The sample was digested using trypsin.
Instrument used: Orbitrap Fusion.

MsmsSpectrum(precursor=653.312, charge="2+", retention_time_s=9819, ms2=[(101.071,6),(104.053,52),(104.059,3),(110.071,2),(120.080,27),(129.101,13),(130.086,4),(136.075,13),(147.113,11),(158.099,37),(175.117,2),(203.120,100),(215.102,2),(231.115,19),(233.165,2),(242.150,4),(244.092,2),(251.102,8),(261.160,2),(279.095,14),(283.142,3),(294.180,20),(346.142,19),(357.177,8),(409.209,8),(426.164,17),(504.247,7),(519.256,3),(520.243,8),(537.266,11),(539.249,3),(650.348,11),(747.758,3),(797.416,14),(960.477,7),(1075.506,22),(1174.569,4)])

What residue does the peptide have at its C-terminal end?
Lysine [K].

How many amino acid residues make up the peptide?
It has 10 residues.

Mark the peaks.
147.11 y1 +K
294.18 y2 +F
409.21 y3 +D
537.27 y4 +Q
650.35 y5 +L
797.42 y6 +F
960.48 y7 +Y
1075.51 y8 +D
1174.57 y9 +V
231.12 b2 +MV
346.14 b3 +D
129.10 y1-H2O
130.09 y1-NH3
519.26 y4-H2O
520.24 y4-NH3
203.12 a2
215.10 internal-VD
233.17 internal-FL-CO
242.15 internal-LQ
244.09 internal-QD
251.10 internal-DY-CO
261.16 internal-FL
279.10 internal-DY
357.18 internal-LQD
426.16 internal-DYF
539.25 internal-DYFL
101.07 immonium Q
104.05 immonium M
120.08 immonium F
136.08 immonium Y

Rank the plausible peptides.
- MVDYFLQDFK | 0.99